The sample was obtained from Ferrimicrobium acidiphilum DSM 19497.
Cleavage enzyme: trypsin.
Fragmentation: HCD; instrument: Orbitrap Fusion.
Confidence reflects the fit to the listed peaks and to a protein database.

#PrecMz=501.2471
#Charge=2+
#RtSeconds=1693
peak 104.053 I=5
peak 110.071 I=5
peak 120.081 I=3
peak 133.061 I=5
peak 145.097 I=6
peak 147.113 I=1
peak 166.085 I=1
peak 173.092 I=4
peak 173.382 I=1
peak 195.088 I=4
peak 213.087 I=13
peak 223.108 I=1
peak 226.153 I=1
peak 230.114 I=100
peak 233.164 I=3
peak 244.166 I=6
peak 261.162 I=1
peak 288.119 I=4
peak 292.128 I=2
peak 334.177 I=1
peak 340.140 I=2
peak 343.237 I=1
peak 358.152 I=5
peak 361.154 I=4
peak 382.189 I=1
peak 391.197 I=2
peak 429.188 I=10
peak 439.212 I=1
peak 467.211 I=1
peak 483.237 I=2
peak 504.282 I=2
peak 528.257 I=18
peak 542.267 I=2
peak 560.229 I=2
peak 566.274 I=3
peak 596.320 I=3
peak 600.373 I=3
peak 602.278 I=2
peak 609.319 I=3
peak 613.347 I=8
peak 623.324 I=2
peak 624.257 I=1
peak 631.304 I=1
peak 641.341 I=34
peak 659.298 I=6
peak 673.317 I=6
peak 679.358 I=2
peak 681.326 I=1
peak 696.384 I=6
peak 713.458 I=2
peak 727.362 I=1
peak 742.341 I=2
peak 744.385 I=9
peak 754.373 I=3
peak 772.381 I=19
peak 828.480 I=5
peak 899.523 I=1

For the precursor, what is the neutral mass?
Using (m/z − 1.00728) × 2, the mass is 1000.480 Da.

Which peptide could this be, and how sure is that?
HGYAVLMPN (99%)

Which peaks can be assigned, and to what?
m/z 133.061: y1
m/z 230.114: y2
m/z 361.154: y3
m/z 195.088: b2
m/z 358.152: b3
m/z 429.188: b4
m/z 528.257: b5
m/z 641.341: b6
m/z 772.381: b7
m/z 213.087: y2-17
m/z 340.140: b3-18
m/z 623.324: b6-18
m/z 754.373: b7-18
m/z 613.347: a6
m/z 744.385: a7
m/z 292.128: int. GYA
m/z 334.177: int. YAV
m/z 391.197: int. GYAV
m/z 104.053: immonium M
m/z 110.071: immonium H

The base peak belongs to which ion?
That peak, m/z 230.114, is y2: the last 2 residues (PN), charge 1+.